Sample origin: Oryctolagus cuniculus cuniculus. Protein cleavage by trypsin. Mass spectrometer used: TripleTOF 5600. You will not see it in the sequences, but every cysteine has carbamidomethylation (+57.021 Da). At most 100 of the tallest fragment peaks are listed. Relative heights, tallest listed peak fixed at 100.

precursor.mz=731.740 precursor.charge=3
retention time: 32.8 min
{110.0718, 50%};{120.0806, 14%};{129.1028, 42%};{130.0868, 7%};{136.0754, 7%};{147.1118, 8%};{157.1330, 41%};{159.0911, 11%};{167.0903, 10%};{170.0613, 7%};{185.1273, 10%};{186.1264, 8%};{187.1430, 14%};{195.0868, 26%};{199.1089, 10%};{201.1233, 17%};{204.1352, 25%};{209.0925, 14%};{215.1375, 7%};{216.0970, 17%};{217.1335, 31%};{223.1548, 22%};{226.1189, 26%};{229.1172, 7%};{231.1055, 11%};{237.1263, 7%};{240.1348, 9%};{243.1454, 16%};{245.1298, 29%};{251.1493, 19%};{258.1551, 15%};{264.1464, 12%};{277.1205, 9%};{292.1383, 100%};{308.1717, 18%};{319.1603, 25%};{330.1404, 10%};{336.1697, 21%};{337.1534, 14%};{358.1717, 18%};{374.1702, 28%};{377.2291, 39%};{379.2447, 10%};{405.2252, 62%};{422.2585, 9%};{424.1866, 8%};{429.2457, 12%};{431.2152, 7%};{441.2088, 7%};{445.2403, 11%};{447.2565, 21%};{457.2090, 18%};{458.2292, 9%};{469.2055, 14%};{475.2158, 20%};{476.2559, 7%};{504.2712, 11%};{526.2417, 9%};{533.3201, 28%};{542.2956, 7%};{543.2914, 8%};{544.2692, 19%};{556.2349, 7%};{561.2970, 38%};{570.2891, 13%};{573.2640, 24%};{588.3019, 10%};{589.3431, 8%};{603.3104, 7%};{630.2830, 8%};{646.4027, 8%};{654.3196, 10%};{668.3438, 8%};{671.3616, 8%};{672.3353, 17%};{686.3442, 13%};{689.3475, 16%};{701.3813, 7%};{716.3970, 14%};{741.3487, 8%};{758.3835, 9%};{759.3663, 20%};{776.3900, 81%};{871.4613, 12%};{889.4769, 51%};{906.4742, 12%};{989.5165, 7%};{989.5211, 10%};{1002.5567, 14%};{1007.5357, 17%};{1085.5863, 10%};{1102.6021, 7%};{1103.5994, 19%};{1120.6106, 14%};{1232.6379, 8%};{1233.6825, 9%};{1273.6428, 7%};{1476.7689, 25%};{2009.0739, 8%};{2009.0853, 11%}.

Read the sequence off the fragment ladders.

Precursor m/z 731.740, charge 3+, neutral mass 2192.198 Da.

The y series goes from the C-terminus, and its starting value is water plus a proton (19.018):
y1 147.1118: +128.0940 = K
y2 204.1352: +57.0234 = G
y3 319.1603: +115.0251 = D
y4 447.2565: +128.0962 = K
y5 561.2970: +114.0405 = N
y6 689.3475: +128.0505 = Q
y7 776.3900: +87.0425 = S
y8 889.4769: +113.0869 = L/I
y9 1002.5567: +113.0798 = L/I
y10 1103.5994: +101.0427 = T
y11 1232.6379: +129.0385 = E
y13 1476.7689: +244.1310 = tentatively F + P, or L/I + M, order unknown
y(n) 2009.0853: +532.3164 = an unresolved gap
From the final y ion to the full peptide (MH+): 184.12 = tentatively A + L/I, order unknown

b series (read from the N-terminus; start 1.007, a proton):
b2 185.1273: +184.1200 = tentatively A + L/I, order unknown
b(n) 476.2559: +291.1286 = tentatively Q + Y, order unknown
b(n) 589.3431: +113.0872 = L/I

Between the cleavages of b 589.3431 and y 1476.7689, by the precursor mass: 128.10 = K

So far the sequence reads <gap 184.1200><gap 291.1286>LK<gap 244.1310>ETLLSQNKDGK, with masses in place of the unread parts. L is written for L/I.

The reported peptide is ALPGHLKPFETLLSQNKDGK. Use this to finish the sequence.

AL accounts for the 184.1200 gap (calc. 184.121).
PGH accounts for the 291.1286 gap (calc. 291.133).
PF accounts for the 244.1310 gap (calc. 244.121).
Total: 2192.195 Da calculated, 2192.198 Da from the precursor.

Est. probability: 0.99
Ions assigned: 147.1118 = y(1), 204.1352 = y(2), 319.1603 = y(3), 447.2565 = y(4), 561.2970 = y(5), 689.3475 = y(6), 776.3900 = y(7), 889.4769 = y(8), 445.2403 = y(8)^2+, 1002.5567 = y(9), 1103.5994 = y(10), 1232.6379 = y(11), 1476.7689 = y(13), 2009.0853 = y(18), 185.1273 = b(2), 476.2559 = b(5), 589.3431 = b(6), 129.1028 = y(1)-H2O, 130.0868 = y(1)-NH3, 429.2457 = y(4)-H2O, 543.2914 = y(5)-H2O, 544.2692 = y(5)-NH3, 672.3353 = y(6)-NH3, 758.3835 = y(7)-H2O, 759.3663 = y(7)-NH3, 871.4613 = y(8)-H2O, 1085.5863 = y(10)-H2O, 157.1330 = a(2), 292.1383 = int(PGH), 308.1717 = int(GHL), 330.1404 = int(SQN), 358.1717 = int(NKD), 374.1702 = int(PFE), 379.2447 = int(HLK), 405.2252 = int(LPGH), 475.2158 = int(PFET), 533.3201 = int(PGHLK), 588.3019 = int(PFETL), 701.3813 = int(PFETLL), 110.0718 = immonium H, 120.0806 = immonium F